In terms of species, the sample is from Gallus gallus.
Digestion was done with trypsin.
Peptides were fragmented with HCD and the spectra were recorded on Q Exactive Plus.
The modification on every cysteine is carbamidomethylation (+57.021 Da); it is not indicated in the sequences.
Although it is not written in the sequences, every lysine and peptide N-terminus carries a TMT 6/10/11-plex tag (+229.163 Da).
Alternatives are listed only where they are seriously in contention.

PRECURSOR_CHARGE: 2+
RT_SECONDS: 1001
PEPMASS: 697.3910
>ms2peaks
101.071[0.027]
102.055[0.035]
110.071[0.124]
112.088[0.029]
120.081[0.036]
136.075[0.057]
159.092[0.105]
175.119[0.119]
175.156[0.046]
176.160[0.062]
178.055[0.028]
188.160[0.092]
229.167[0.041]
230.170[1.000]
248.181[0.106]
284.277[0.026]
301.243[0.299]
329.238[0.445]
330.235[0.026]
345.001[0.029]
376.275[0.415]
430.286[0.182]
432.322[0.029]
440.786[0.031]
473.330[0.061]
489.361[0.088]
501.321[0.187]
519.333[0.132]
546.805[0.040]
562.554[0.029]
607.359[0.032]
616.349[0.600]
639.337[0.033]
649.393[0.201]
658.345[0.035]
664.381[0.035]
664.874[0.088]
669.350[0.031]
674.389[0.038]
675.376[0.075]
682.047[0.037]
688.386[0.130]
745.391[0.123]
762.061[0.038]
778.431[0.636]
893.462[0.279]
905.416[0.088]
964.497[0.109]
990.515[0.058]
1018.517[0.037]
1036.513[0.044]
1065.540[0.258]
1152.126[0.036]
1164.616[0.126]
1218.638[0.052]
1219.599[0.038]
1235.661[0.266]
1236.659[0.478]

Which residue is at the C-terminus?
The residue is lysine (K).

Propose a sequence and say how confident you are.
VTAN(deam)ECIK (0.99)

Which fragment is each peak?
376.275 [y1 +K]; 489.361 [y2 +I]; 649.393 [y3 +C]; 778.431 [y4 +E]; 893.462 [y5 +N(deam)]; 964.497 [y6 +A]; 1065.540 [y7 +T]; 329.238 [b1 +V]; 430.286 [b2 +T]; 501.321 [b3 +A]; 616.349 [b4 +N(deam)]; 745.391 [b5 +E]; 905.416 [b6 +C]; 1018.517 [b7 +I]; 301.243 [a1]; 473.330 [a3]; 990.515 [a7]; 688.386 [precursor-H2O++]; 102.055 [E immonium]; 230.170 [cleaved tag]

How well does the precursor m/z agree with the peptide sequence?
Theory gives m/z 697.3917; the error is then -1.0 ppm.